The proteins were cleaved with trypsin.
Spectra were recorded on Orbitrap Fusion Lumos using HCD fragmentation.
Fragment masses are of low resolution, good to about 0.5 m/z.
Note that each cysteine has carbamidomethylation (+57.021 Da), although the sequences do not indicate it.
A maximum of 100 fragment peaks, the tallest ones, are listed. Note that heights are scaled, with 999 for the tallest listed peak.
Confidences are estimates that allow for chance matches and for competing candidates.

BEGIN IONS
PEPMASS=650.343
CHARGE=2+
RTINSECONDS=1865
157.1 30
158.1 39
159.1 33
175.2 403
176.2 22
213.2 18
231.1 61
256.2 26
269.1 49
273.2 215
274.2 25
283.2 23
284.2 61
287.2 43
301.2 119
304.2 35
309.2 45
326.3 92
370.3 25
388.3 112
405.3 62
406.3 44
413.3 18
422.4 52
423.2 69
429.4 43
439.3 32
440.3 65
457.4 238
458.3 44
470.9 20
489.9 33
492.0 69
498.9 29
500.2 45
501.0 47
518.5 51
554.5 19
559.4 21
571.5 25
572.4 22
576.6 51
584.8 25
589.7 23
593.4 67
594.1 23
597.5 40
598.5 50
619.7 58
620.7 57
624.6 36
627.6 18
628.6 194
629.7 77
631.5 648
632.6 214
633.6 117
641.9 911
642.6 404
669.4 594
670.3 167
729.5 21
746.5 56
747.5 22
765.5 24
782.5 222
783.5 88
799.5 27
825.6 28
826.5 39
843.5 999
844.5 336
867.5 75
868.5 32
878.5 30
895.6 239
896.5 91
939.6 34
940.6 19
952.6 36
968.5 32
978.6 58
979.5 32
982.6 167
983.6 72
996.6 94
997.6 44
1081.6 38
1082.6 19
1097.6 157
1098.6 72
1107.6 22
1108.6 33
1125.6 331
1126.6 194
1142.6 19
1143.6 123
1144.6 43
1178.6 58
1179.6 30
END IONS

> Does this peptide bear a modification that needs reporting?
No reportable modification.

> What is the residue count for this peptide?
Number of residues: 10.

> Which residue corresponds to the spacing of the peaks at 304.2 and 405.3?
Observed 101.1, residue mass 101.0, matched to threonine (T).

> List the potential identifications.
NWRPDLITER 99%

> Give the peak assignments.
157.1: y1-H2O, 158.1: y1-NH3, 175.2: y1, 273.2: a2, 283.2: b2-H2O, 284.2: b2-NH3, 287.2: y2-NH3, 301.2: b2, 304.2: y2, 388.3: y3-NH3, 405.3: y3, 429.4: a3, 439.3: b3-H2O, 440.3: b3-NH3, 457.4: b3, 458.3: b3 M+1, 518.5: y4, 593.4: y9^2, 631.5: y5, 632.6: y5 M+1, 669.4: b5, 670.3: b5 M+1, 729.5: y6-NH3, 746.5: y6, 747.5: y6 M+1, 765.5: b6-NH3, 782.5: b6, 783.5: b6 M+1, 825.6: y7-H2O, 826.5: y7-NH3, 843.5: y7, 844.5: y7 M+1, 867.5: a7, 878.5: b7-NH3, 895.6: b7, 896.5: b7 M+1, 978.6: b8-H2O, 982.6: y8-NH3, 983.6: y8-NH3 M+1, 996.6: b8, 997.6: b8 M+1, 1097.6: a9, 1107.6: b9-H2O, 1108.6: b9-NH3, 1125.6: b9, 1126.6: b9 M+1

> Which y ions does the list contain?
y1, y2, y3, y4, y5, y6, y7 and y9.

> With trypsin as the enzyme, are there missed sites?
None were missed.

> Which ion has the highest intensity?
m/z 843.5: y7, the last 7 residues (PDLITER), charge 1+.

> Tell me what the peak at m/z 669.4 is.
The peak at m/z 669.4 comes from b5, that is, the first 5 residues (NWRPD), charge 1+.